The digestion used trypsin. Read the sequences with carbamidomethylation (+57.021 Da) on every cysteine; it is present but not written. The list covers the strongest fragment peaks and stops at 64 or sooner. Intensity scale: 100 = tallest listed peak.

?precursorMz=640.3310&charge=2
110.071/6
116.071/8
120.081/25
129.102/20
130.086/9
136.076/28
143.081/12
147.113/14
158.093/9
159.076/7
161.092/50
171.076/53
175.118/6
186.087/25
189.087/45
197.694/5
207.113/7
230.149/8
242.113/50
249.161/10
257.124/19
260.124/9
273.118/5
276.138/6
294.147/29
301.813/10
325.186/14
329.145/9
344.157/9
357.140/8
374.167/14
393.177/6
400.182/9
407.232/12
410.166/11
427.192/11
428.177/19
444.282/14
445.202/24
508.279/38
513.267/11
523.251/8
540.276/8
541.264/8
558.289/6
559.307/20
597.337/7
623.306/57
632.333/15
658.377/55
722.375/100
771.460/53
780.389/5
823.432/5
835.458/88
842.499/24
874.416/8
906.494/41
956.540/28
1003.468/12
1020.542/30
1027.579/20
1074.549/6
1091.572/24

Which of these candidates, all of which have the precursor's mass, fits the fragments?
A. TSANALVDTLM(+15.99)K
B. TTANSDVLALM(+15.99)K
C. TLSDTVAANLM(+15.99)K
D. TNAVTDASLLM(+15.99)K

The answer is A, TSANALVDTLM(+15.99)K.

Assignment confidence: 99%
Peak labels: 722.375: y(6); 835.458: y(7); 623.306: y(5); 658.377: y(6)-CH4SO; 771.460: y(7)-CH4SO; 171.076: b(2)-H2O; 242.113: b(3)-H2O; 161.092: a(2); 189.087: b(2); 906.494: y(8); 508.279: y(4); 1020.542: y(9); 294.147: y(2); 956.540: y(9)-CH4SO; 186.087: AN internal; 1091.572: y(10); 842.499: y(8)-CH4SO; 445.202: b(5); 559.307: y(5)-CH4SO; 129.102: y(1)-H2O; 1027.579: y(10)-CH4SO; 257.124: ANA internal; 428.177: b(5)-NH3; 147.113: y(1); 444.282: y(4)-CH4SO; 374.167: b(4); 407.232: y(3); 427.192: b(5)-H2O; 158.093: AN-CO internal; 344.157: SANA internal; 260.124: b(3); 130.086: y(1)-NH3; 540.276: b(6)-H2O; 541.264: b(6)-NH3; 357.140: b(4)-NH3; 230.149: y(2)-CH4SO; 159.076: SA internal; 558.289: b(6); 276.138: y(2)-H2O; 1074.549: y(10)-NH3; 273.118: SAN internal